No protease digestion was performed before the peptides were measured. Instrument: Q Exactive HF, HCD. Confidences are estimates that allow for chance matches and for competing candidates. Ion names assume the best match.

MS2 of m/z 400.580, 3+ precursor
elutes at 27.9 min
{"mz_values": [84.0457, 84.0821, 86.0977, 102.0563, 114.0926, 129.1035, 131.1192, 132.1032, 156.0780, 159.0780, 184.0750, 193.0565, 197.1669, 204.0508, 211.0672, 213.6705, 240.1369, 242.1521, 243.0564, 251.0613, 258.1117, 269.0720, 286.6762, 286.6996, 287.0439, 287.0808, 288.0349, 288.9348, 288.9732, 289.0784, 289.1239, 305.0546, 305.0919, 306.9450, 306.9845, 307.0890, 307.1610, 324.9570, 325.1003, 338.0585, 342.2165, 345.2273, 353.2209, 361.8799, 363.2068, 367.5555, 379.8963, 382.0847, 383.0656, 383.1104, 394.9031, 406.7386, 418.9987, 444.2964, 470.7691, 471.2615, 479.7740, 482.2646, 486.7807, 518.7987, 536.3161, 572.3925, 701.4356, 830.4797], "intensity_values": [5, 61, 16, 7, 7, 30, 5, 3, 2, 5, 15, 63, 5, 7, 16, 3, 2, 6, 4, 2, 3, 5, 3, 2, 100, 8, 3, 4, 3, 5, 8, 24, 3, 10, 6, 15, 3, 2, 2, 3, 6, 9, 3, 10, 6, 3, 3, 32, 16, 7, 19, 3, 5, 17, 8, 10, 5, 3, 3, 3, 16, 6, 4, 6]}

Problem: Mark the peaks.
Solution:
y3 +RAV: 345.23
y4 +V: 444.30
y5 +K: 572.39
y5 2+: 286.70
y6 +E: 701.44
y7 +E: 830.48
y8 2+ +Q: 479.77
y9 2+ +L: 536.32
y6-H2O 2+: 342.22
y7-H2O 2+: 406.74
y8-H2O 2+: 470.77
y8-NH3 2+: 471.26
b3-NH3: 353.22
b4-NH3: 482.26
p-NH3 3+: 394.90
imm. E-H2O: 84.05
imm. K-NH3: 84.08
imm. L/I: 86.10
imm. E: 102.06

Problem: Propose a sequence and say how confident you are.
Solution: KLQEEKVRAV
Confidence in the match: secure, 99%

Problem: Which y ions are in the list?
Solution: y3, y4, y5, y6, y7, y8 and y9.

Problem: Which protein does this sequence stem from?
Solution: Nuclear receptor-binding protein (NRBP1, Q9UHY1), residues 108 to 117.

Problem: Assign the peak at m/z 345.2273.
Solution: Ion: y3. m/z: 345.2273. Corresponds to the last 3 residues (RAV), charge 1+.